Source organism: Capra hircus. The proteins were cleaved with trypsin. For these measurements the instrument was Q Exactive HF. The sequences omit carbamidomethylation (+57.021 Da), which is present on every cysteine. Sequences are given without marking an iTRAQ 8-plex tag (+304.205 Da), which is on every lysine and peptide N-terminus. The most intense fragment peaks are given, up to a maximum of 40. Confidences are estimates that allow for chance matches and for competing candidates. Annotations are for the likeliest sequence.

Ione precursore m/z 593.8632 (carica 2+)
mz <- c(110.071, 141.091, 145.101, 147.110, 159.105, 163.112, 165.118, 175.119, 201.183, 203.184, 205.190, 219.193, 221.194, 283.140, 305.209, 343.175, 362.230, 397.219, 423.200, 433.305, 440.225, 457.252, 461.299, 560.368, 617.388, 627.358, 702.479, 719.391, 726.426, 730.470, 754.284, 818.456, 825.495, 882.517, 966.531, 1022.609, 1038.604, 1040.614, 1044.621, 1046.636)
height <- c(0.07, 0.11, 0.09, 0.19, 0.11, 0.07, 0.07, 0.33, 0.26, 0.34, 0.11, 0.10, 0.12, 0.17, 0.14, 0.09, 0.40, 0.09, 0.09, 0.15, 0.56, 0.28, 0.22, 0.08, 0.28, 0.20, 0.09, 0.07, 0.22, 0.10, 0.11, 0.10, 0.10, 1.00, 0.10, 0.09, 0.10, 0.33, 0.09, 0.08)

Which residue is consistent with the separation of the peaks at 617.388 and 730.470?
The gap equals 113.082 and corresponds to leucine or isoleucine (L/I), which has a residue mass of 113.084.

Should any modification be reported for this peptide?
The answer is no.

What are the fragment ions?
175.119  y1 +R
457.252  y4 +PGQ
627.358  y6 +GL
726.426  y7 +V
825.495  y8 +V
362.230  b1 +G
461.299  b2 +V
560.368  b3 +V
617.388  b4 +G
730.470  b5 +L
343.175  y3-17
440.225  y4-17
433.305  a2
702.479  a5
283.140  internal-PGQ

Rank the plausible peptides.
{"GVVGLPGQR": "high, 99%"}

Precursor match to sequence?
Calculation gives m/z 593.8641, hence an error of -1.5 ppm.

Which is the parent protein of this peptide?
Collagen alpha-1(I) chain (A0A8C2SF20), residues 958 to 966; the same sequence is also encoded elsewhere (other genes: 1).

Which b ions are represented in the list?
b1, b2, b3, b4 and b5.

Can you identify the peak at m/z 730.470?
The peak at m/z 730.470 is b5: the first 5 residues (GVVGL), charge 1+.